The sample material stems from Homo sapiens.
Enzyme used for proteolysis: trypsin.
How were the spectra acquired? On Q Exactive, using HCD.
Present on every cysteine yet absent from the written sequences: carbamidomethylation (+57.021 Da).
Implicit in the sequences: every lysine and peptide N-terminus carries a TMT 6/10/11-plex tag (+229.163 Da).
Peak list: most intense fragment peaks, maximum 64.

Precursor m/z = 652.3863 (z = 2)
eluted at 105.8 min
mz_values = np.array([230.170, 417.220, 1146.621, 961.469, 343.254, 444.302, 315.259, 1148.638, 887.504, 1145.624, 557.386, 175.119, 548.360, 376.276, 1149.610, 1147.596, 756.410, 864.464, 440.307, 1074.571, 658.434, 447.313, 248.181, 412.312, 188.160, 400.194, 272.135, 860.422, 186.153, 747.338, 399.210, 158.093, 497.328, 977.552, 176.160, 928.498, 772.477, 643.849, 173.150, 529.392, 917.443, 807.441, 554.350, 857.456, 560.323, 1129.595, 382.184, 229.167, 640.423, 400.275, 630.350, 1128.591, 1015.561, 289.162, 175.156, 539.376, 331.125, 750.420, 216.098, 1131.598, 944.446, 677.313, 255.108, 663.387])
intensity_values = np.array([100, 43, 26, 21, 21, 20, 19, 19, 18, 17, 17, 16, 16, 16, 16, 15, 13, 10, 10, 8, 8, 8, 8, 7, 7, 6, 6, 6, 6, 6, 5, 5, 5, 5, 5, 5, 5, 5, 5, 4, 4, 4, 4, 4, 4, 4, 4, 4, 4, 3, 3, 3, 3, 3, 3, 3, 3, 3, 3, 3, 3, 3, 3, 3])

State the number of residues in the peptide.
Residue count: 9.

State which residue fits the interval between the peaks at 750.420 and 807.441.
The gap comes to 57.021. The residue that fits is glycine (G), residue mass 57.021.

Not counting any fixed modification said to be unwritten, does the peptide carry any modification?
No, none.

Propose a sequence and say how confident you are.
PLGGSDTAK (almost certain, 99%)

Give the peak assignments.
230.17 (whole tag); 548.36 (y3); 376.28 (y1); 756.41 (b6); 864.46 (y7); 440.31 (b2); 447.31 (y2); 412.31 (a2); 497.33 (b3); 977.55 (y8); 928.50 (b8); 807.44 (y6); 554.35 (b4); 857.46 (b7); 750.42 (y5); 663.39 (y4)

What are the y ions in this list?
y1, y2, y3, y4, y5, y6, y7 and y8.

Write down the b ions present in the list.
b2, b3, b4, b6, b7 and b8.